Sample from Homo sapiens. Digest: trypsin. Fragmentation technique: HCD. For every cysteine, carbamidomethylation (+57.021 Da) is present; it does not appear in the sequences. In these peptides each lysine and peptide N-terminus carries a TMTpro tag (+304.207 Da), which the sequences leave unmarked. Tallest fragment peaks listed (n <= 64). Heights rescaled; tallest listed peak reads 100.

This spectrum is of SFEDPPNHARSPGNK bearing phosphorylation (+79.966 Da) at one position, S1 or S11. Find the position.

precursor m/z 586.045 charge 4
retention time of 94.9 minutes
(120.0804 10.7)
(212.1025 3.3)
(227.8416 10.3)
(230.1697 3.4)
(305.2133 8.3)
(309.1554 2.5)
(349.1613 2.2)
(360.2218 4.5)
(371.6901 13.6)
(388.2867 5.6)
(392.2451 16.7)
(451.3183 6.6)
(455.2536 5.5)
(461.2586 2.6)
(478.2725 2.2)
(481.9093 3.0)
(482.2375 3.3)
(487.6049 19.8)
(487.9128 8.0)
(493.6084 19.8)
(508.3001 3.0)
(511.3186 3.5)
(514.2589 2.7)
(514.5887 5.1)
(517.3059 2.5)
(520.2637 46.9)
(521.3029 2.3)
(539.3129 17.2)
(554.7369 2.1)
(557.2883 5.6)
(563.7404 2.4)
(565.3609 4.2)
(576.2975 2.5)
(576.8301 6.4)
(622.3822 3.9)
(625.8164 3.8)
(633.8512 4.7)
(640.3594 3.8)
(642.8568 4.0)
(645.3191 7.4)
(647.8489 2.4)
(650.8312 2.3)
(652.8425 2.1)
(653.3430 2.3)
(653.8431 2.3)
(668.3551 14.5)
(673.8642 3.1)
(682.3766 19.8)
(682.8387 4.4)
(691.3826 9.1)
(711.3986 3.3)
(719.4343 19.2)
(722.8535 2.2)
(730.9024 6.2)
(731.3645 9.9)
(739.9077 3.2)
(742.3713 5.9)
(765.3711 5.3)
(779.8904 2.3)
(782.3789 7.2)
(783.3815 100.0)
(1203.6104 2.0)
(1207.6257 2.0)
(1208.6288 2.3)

The answer is S11, corresponding to SFEDPPNHARS[+79.9663]PGNK. The fragment evidence, y11 3+ at 520.2637, b2 at 539.3129 and b4 at 783.3815, agrees with S11 but not with S1.

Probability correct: 99%
Assignments: {"y1": 451.3183, "y2": 565.3609, "y3": 622.3822, "y4": 719.4343, "y4 2+": 360.2218, "y7 2+": 557.2883, "y8 2+": 625.8164, "y9 2+": 682.8387, "y10 2+": 731.3645, "y10 3+": 487.9128, "y11 2+": 779.8904, "y11 3+": 520.2637, "b1": 392.2451, "b2": 539.3129, "b3": 668.3551, "b4": 783.3815, "y7-H3PO4 2+": 508.3001, "y8-H3PO4 2+": 576.8301, "y9-H3PO4 2+": 633.8512, "y10-H3PO4 2+": 682.3766, "y10-NH3 2+": 722.8535, "y11-H3PO4 2+": 730.9024, "b2-H2O": 521.3029, "b4-H2O": 765.3711, "a2": 511.3186, "a3": 640.3594, "internal PN": 212.1025, "internal PPN": 309.1554, "internal PNH": 349.1613, "internal PNHAR": 576.2975, "imm. F": 120.0804, "tag ion": 305.2133}